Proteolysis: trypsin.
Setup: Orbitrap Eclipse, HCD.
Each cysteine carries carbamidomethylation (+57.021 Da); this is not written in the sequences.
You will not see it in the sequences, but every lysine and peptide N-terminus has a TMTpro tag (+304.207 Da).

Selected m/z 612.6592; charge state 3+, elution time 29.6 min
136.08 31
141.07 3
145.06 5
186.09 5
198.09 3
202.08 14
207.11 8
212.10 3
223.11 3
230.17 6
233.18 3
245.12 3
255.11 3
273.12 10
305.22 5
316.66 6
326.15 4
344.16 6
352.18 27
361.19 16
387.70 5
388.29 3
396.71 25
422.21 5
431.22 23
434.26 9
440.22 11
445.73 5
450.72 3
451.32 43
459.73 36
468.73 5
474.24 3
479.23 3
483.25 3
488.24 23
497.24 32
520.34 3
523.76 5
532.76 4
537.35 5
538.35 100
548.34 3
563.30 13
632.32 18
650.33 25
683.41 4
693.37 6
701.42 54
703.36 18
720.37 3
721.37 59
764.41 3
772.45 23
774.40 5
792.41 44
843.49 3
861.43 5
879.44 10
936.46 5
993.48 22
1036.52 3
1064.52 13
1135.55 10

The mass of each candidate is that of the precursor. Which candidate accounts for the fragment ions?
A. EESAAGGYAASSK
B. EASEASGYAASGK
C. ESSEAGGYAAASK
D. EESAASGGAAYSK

Answer: D
Tally of matched b and y ions: 7 for A, 6 for B, 3 for C and 15 for D.

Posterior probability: 99%
Marked peaks: 136.08 immonium Y; 145.06 int(SG); 186.09 int(GGA); 202.08 int(SGG); 273.12 int(ASGG); 305.22 whole tag; 434.26 b1; 451.32 y1; 520.34 y2-H2O; 538.35 y2; 563.30 b2; 632.32 b3-H2O; 650.33 b3; 683.41 y3-H2O; 693.37 a4; 701.42 y3; 703.36 b4-H2O; 721.37 b4; 764.41 a5; 772.45 y4; 774.40 b5-H2O; 792.41 b5; 843.49 y5; 861.43 b6-H2O; 879.44 b6; 936.46 b7; 993.48 b8; 1036.52 a9; 1064.52 b9; 1135.55 b10